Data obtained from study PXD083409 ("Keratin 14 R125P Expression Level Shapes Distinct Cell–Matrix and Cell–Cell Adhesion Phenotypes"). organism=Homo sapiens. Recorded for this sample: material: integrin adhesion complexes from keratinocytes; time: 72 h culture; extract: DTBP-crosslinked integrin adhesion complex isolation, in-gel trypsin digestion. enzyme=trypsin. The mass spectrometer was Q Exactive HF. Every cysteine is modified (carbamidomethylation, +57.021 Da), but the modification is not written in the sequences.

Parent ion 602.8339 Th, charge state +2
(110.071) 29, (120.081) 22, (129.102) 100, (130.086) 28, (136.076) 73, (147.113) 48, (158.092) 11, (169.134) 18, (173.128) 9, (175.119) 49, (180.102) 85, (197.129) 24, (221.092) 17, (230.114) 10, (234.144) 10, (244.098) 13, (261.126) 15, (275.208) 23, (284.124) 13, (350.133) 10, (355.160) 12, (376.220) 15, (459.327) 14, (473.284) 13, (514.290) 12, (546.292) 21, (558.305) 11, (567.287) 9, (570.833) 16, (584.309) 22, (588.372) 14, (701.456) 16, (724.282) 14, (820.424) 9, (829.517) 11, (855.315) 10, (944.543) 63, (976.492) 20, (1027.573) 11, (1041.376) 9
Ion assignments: y1+ at 147.113, y2+ at 275.208, y4+ at 459.327, y5+ at 588.372, y6+ at 701.456, y7+ at 829.517, y8+ at 944.543, y9++ at 546.292, b2+ at 261.126, y1-H2O+ at 129.102, y1-NH3+ at 130.086, y9-CH4SO+ at 1027.573, y9-CH4SO++ at 514.290, b2-CH4SO+ at 197.129, p-CH4SO++ at 570.833
Interpretation: LM[+15.9949]DQLEALKK (very high)
Formula: C52H93N13O17S; Calculated monoisotopic mass: 1203.6533 Da; Cleavages seen: 8 of 9; Observed mass: 1203.653 Da; Stretches of unproven order: A7-L8